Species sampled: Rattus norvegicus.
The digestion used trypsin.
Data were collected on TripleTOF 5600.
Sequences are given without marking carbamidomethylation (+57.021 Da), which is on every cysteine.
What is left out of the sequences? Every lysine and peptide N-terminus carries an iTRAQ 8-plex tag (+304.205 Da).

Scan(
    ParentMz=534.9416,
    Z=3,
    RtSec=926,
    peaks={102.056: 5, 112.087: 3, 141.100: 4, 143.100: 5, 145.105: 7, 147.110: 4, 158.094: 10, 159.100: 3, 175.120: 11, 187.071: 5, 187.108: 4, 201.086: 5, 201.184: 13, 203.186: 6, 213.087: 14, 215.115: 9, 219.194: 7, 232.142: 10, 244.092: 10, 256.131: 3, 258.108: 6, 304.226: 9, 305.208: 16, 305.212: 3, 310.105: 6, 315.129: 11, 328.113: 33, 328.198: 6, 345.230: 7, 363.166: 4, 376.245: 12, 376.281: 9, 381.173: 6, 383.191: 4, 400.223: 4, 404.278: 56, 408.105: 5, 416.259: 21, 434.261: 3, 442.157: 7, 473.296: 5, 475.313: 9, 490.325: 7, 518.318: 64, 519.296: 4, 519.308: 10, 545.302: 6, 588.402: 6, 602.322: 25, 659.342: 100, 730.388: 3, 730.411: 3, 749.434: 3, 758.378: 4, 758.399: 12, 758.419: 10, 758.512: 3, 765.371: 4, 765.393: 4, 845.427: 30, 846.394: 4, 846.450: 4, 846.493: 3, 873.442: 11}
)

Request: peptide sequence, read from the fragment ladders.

The precursor is at m/z 534.9416, its charge is 3+, and its neutral mass is 1601.803 Da.

y ladder as read from the C-terminus, with water plus a proton (19.018) as the base:
y1 175.120: +156.102 = R
y2 232.142: +57.022 = G
y3 345.230: +113.088 = L/I
y4 416.259: +71.029 = A
y5 545.302: +129.043 = E
y6 602.322: +57.020 = G
y7 659.342: +57.020 = G
y8 758.419: +99.077 = V
y9 873.442: +115.023 = D
Step from the final y ion to the whole peptide (MH+): 729.37 = residues not identified by this step

b ions in order from the N-terminus, measured from a proton (1.007):
b1 404.278: +403.271 = V with the terminal +304.21
b2 518.318: +114.040 = N
b4 730.411: +212.093 = possibly D + P
b5 845.427: +115.016 = D

Together the steps give VN{212.093}DVGGEALGR, with each open stretch written as its mass. Any L could be I.

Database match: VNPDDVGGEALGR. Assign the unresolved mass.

- PD: calculated 212.080, observed 212.093
Peptide mass: 1601.832 Da (calculated).

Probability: 99%
Ions assigned:
102.06  imm(E)
112.09  imm(R-NH3)
158.09  y1-NH3
175.12  y1
187.07  GE internal
201.09  EA internal
213.09  PD internal
215.12  y2-NH3
232.14  y2
244.09  GGE internal
258.11  GEA internal
305.21  cleaved tag
315.13  GGEA internal
328.11  PDD internal
328.20  y3-NH3
345.23  y3
376.28  a1
404.28  b1
416.26  y4
442.16  NPDD internal
490.33  a2
518.32  b2
545.30  y5
602.32  y6
659.34  y7
730.41  b4
758.42  y8
845.43  b5
873.44  y9